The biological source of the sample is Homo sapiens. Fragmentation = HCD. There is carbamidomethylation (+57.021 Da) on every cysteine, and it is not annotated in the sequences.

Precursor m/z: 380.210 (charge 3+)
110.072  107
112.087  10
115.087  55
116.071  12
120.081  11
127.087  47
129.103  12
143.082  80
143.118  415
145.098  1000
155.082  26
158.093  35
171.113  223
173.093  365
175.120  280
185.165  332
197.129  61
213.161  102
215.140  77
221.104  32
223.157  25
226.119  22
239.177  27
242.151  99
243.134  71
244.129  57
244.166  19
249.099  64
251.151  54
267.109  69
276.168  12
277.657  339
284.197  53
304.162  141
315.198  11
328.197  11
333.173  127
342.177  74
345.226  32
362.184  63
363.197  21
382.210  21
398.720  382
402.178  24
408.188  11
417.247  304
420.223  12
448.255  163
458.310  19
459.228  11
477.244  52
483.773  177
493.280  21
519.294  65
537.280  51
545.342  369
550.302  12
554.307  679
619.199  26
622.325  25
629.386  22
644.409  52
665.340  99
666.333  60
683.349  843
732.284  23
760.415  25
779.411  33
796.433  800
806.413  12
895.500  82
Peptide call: TAAVIEHLER, probability 90%
Modified residues: none
Formula: C49H83N15O16
Calculated mass: 1137.6142 Da
Share of listed intensity explained: 87%
Cleavages seen: 9 of 9
Observed mass: 1137.608 Da
Order taken from the database: none
Assignments: {"110.07": "imm(H)", "112.09": "imm(R-NH3)", "115.09": "int. AA-CO", "143.08": "int. AA", "143.12": "int. AV-CO", "145.10": "a2", "155.08": "b2-H2O", "158.09": "y1-NH3", "171.11": "int. AV", "173.09": "b2", "175.12": "y1", "185.17": "int. VI-CO", "213.16": "int. VI", "215.14": "int. IE-CO", "223.16": "int. HL-CO", "226.12": "b3-H2O", "242.15": "int. AAV", "243.13": "int. IE", "244.13": "b3", "249.10": "int. EH-H2O", "251.15": "int. HL", "267.11": "int. EH", "277.66": "y4++", "284.20": "int. AVI", "304.16": "y2", "333.17": "y5-H2O++", "342.18": "y5++", "398.72": "y6++", "417.25": "y3", "448.26": "y7++", "483.77": "y8++", "493.28": "int. IEHL", "519.29": "y9++", "537.28": "y4-NH3", "554.31": "y4", "665.34": "y5-H2O", "683.35": "y5", "779.41": "y6-NH3", "796.43": "y6", "895.50": "y7"}